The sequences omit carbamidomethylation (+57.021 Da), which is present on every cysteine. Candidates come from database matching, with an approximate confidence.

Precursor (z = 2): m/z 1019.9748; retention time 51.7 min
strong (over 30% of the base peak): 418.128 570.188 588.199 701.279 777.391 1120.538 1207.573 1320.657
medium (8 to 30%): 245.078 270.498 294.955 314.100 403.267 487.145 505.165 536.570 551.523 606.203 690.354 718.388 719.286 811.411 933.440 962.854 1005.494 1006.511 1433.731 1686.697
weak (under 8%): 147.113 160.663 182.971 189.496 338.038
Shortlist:
- (+42.01)-MEDSTILSDWTNSNKQK [99%]
PTMs: acetylation on the N-terminus | Monoisotopic mass: 2037.9313 Da | Precursor mass error: +1.8 ppm | Source protein: Baculoviral IAP repeat-containing protein 2 (BIRC2, Q13490) | Location: 22-38 | Organism: Homo sapiens | Measured neutral mass: 2037.935 Da
Peak labels: 147.113 is y1 | 245.078 is int. ED | 403.267 is y3 | 418.128 is b3 | 487.145 is b4-H2O | 505.165 is b4 | 588.199 is b5-H2O | 606.203 is b5 | 701.279 is b6-H2O | 718.388 is y6 | 719.286 is b6 | 811.411 is y14²⁺ | 933.440 is y16²⁺ | 1005.494 is y8 | 1120.538 is y9 | 1207.573 is y10 | 1320.657 is y11 | 1433.731 is y12

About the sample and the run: This one is from Homo sapiens. The technique used to fragment the peptides was HCD.